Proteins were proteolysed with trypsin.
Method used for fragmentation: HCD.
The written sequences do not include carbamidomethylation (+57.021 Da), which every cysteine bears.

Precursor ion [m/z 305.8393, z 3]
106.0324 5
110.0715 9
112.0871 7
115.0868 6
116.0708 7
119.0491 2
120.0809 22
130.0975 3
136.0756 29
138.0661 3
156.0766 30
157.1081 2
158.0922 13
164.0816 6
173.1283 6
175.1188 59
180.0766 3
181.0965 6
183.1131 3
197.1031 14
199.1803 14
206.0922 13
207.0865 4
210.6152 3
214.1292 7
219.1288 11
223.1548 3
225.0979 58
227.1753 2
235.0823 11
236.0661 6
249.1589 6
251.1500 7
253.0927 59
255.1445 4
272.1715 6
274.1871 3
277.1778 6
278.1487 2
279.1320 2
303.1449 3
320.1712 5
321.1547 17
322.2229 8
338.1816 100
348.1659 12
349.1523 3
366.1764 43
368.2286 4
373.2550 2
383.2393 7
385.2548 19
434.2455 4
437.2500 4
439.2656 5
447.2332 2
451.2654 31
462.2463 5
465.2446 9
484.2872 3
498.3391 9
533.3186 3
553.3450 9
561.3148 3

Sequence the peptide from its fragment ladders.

Precursor m/z = 305.8393, charge = 3+, neutral mass = 914.496 Da.

y series (read from the C-terminus; start 19.018, water plus a proton):
y1 175.1188: +156.1010 = R
y2 338.1816: +163.0628 = Y
y3 451.2654: +113.0838 = L/I
Beyond the last y ion, up to the whole peptide (MH+): 464.24 = residues not identified by this step

Here is the b series, read from the N-terminus and starting from a proton (1.007):
b2 253.0927: +252.0854 = a gap that fits D + H (order open)
b3 366.1764: +113.0837 = L/I
b4 465.2446: +99.0682 = V
Interval from the last b ion to the full peptide (MH+ less H2O): 432.25 = residues not identified by this step

Putting the steps together: {252.0854}LVLYR. This is not a full sequence. Leu and Ile weigh the same, so both are written L.

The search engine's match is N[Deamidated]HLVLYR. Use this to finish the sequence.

The gap of 252.0854 is N[Deamidated]H, calculated 252.086.
The whole peptide comes to 914.497 Da, against 914.496 measured.

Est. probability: 0.99
Marked peaks:
- H immonium, 110.0715
- R-NH3 immonium, 112.0871
- Y immonium, 136.0756
- y1-H2O, 157.1081
- y1-NH3, 158.0922
- y1, 175.1188
- int(HL-CO), 223.1548
- a2, 225.0979
- b2-H2O, 235.0823
- b2-NH3, 236.0661
- int(HL), 251.1500
- b2, 253.0927
- y2-H2O, 320.1712
- y2-NH3, 321.1547
- y2, 338.1816
- b3-H2O, 348.1659
- b3-NH3, 349.1523
- b3, 366.1764
- a4, 437.2500
- b4-H2O, 447.2332
- y3, 451.2654
- b4, 465.2446